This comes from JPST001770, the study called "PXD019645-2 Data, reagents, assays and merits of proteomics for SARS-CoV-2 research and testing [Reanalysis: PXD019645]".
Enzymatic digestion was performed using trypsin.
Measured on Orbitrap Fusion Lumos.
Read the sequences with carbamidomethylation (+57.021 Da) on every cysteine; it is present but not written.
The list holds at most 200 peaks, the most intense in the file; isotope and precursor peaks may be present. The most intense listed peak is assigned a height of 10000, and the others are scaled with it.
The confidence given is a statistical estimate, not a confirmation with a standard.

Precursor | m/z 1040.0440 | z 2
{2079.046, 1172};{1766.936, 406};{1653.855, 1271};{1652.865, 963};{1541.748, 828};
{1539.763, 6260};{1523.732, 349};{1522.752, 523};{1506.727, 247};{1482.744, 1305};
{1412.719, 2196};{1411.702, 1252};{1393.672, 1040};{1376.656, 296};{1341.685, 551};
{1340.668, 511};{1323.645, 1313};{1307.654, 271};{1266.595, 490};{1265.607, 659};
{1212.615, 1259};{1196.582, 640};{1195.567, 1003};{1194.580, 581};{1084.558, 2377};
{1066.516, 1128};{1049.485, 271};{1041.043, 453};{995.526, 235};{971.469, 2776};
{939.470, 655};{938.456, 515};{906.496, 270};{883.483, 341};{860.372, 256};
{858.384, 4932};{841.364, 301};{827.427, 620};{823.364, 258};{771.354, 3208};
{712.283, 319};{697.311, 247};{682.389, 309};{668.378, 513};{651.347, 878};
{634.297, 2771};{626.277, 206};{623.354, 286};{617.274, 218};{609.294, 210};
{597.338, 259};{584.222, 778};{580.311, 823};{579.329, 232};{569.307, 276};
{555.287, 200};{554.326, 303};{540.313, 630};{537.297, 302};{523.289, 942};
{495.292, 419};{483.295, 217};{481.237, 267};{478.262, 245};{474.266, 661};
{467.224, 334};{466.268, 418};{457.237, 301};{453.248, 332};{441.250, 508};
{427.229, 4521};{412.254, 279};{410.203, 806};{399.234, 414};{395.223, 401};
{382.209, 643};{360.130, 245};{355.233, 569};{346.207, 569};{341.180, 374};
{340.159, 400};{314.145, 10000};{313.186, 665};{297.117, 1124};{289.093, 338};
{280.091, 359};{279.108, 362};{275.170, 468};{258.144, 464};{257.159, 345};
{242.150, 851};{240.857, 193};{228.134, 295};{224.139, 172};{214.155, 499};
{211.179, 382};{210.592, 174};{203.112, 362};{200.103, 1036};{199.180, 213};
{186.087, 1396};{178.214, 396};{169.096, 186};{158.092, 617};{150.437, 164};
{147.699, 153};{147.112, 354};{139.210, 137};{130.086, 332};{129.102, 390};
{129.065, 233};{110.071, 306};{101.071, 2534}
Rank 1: NAQLLGAAQQLLSHCQAQK (confidence 0.99)
Modifications: only the fixed ones; Monoisotopic mass: 2078.0691 Da; Precursor mass error: +2.1 ppm; Share of listed intensity explained: 71%; Bonds covered: 17 of 18; Observed mass: 2078.073 Da
Peaks accounted for: 147.11 = y(1), 275.17 = y(2), 346.21 = y(3), 474.27 = y(4), 634.30 = y(5), 771.35 = y(6), 858.38 = y(7), 971.47 = y(8), 1084.56 = y(9), 1212.62 = y(10), 1340.67 = y(11), 1411.70 = y(12), 1482.74 = y(13), 1539.76 = y(14), 1652.87 = y(15), 186.09 = b(2), 314.15 = b(3), 427.23 = b(4), 540.31 = b(5), 597.34 = b(6), 668.38 = b(7), 995.53 = b(10), 129.10 = y(1)-H2O, 130.09 = y(1)-NH3, 257.16 = y(2)-H2O, 258.14 = y(2)-NH3, 457.24 = y(4)-NH3, 617.27 = y(5)-NH3, 841.36 = y(7)-NH3, 1323.65 = y(11)-NH3, 1522.75 = y(14)-NH3, 297.12 = b(3)-NH3, 410.20 = b(4)-NH3, 523.29 = b(5)-NH3, 579.33 = b(6)-H2O, 580.31 = b(6)-NH3, 651.35 = b(7)-NH3, 158.09 = a(2), 399.23 = a(4), 129.07 = internal-GA, 200.10 = internal-AQ, 214.16 = internal-QL-CO, 242.15 = internal-QL, 289.09 = internal-CQ, 313.19 = internal-AQL, 355.23 = internal-QLL, 360.13 = internal-CQA, 412.25 = internal-QLLG, 483.30 = internal-QQLL, 101.07 = imm Q, 110.07 = imm H, 1653.86 = y(15) 13C